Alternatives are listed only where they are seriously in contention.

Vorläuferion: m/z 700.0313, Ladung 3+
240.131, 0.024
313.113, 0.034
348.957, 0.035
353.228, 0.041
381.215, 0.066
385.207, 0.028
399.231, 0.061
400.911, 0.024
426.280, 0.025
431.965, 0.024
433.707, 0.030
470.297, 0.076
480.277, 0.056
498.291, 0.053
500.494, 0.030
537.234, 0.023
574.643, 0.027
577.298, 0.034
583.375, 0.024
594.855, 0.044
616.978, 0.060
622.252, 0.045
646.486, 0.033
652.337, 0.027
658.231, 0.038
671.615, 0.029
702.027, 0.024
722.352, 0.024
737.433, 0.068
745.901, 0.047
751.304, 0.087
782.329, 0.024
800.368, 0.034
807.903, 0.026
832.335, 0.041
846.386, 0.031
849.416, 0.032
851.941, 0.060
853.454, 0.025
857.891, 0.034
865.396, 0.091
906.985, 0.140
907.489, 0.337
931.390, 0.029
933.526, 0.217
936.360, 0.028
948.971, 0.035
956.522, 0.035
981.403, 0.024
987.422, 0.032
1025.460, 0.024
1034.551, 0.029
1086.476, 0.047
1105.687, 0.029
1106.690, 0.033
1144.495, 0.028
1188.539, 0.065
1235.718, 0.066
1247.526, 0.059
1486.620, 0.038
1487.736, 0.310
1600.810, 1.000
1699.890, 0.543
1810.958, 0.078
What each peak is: [(381.215, "b4-H2O"), (399.231, "b4"), (426.280, "internal-VIGR"), (470.297, "a5"), (480.277, "b5-H2O"), (498.291, "b5"), (622.252, "y5"), (751.304, "y6"), (846.386, "y7-H2O"), (906.985, "y16++"), (956.522, "y17++"), (1105.687, "b11"), (1106.690, "b11 isotope"), (1487.736, "y13"), (1600.810, "y14"), (1699.890, "y15")]
Peptide candidates:
* EGVLVIGRPIAEIESNMDR 0.90
Chemical formula: C89H152N26O30S; Share of listed intensity explained: 53%; Precursor neutral mass: 2097.072 Da; Order not shown by the fragments: E1-G2, G7-A11, E12-I13, S15-R19

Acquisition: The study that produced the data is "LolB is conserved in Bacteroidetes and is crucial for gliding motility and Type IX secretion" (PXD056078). Sample organism: Flavobacterium johnsoniae. Protein cleavage by trypsin. The instrument in this experiment was timsTOF Pro.